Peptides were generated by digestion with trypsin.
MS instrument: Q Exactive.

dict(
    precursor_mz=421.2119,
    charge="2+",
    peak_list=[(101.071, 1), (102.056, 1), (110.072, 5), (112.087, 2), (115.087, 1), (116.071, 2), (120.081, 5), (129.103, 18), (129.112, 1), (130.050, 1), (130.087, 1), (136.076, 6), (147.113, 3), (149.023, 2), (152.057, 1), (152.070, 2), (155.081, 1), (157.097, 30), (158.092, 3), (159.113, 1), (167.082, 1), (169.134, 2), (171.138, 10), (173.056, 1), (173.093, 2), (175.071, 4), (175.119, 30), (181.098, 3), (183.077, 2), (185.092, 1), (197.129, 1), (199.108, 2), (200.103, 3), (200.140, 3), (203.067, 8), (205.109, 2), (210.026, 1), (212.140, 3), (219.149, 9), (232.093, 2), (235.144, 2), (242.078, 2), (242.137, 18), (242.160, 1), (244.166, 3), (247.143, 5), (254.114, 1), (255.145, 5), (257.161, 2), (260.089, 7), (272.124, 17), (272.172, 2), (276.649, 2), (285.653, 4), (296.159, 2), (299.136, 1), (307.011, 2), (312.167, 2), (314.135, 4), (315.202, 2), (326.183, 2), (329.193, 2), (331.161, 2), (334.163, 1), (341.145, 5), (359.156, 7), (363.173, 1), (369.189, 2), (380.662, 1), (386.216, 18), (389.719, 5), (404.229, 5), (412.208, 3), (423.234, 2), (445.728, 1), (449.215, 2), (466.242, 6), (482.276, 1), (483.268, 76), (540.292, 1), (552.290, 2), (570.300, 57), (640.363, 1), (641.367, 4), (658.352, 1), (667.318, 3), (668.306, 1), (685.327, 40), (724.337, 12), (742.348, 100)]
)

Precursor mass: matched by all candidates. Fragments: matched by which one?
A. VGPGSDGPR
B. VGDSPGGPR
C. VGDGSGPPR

Answer B: VGDSPGGPR.

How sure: near certain
Interpreted peaks: y1 175.119; y2 272.172; y3 329.193; y4 386.216; y5 483.268; y5^2 242.137; y6 570.300; y6^2 285.653; y7 685.327; y8 742.348; b2 157.097; b3 272.124; b4 359.156; y1-NH3 158.092; y2-NH3 255.145; y3-NH3 312.167; y4-NH3 369.189; y5-NH3 466.242; y6-H2O 552.290; y6-H2O^2 276.649; y7-H2O 667.318; y7-NH3 668.306; y7-H2O^2 334.163; y8-H2O 724.337; b3-H2O 254.114; b4-H2O 341.145; a2 129.103; a4 331.161; precursor-H2O^2 412.208; int. PG 155.081; int. SP-H2O 167.082; int. GD 173.056; int. DS-CO 175.071; int. SP 185.092; int. DS 203.067; int. GDS-H2O 242.078; int. GDS 260.089; int. SPGG 299.136; R-NH3 immonium 112.087; R immonium 129.112